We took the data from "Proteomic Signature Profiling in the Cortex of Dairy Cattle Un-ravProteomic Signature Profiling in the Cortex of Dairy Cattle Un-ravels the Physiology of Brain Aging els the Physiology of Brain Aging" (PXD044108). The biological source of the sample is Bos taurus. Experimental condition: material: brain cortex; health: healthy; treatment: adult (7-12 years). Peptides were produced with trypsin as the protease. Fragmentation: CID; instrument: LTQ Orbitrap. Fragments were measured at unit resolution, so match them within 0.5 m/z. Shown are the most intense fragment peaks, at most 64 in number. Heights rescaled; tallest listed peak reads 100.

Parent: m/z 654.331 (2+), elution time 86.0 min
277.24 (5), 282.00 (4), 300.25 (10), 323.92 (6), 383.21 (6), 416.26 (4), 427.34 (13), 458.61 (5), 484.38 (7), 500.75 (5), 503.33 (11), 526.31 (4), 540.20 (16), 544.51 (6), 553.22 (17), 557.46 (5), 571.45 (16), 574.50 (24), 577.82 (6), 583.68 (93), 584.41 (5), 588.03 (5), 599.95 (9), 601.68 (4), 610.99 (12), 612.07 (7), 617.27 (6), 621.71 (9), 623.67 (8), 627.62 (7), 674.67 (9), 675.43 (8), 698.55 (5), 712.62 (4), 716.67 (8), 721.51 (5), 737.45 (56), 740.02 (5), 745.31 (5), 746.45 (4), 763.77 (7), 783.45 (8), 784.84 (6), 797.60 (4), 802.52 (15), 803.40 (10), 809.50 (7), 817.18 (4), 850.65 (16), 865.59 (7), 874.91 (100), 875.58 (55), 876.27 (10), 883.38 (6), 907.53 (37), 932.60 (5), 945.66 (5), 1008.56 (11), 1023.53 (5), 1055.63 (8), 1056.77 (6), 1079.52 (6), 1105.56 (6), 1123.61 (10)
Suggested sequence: SPN(deam)TGLYANLEK
How sure: 98%
Modified residues: deamidation on N3 | Formula: C57H90N14O21 | Calculated mass: 1306.6405 Da | Matched intensity: 27% | Organism: Bos taurus | Precursor neutral mass: 1306.647 Da | Order taken from the database: N9-K12
Matched peaks:
277.24 5 unknown
282.00 4 unknown
300.25 10 b3
323.92 6 unknown
383.21 6 b4-H2O
416.26 4 unknown
427.34 13 unknown
458.61 5 unknown
484.38 7 unknown
500.75 5 unknown
503.33 11 y4
526.31 4 unknown
540.20 16 unknown
544.51 6 unknown
553.22 17 unknown
557.46 5 unknown
571.45 16 b6
574.50 24 y5
577.82 6 unknown
583.68 93 unknown
584.41 5 unknown
588.03 5 unknown
599.95 9 unknown
601.68 4 unknown
610.99 12 y11(2+)
612.07 7 unknown
617.27 6 unknown
621.71 9 unknown
623.67 8 unknown
627.62 7 unknown
674.67 9 unknown
675.43 8 unknown
698.55 5 unknown
712.62 4 unknown
716.67 8 unknown
721.51 5 unknown
737.45 56 y6
740.02 5 unknown
745.31 5 unknown
746.45 4 unknown
763.77 7 unknown
783.45 8 unknown
784.84 6 unknown
797.60 4 unknown
802.52 15 unknown
803.40 10 unknown
809.50 7 unknown
817.18 4 unknown
850.65 16 y7
865.59 7 unknown
874.91 100 unknown
875.58 55 unknown
876.27 10 unknown
883.38 6 unknown
907.53 37 y8
932.60 5 unknown
945.66 5 unknown
1008.56 11 y9
1023.53 5 unknown
1055.63 8 unknown
1056.77 6 unknown
1079.52 6 unknown
1105.56 6 y10-H2O
1123.61 10 y10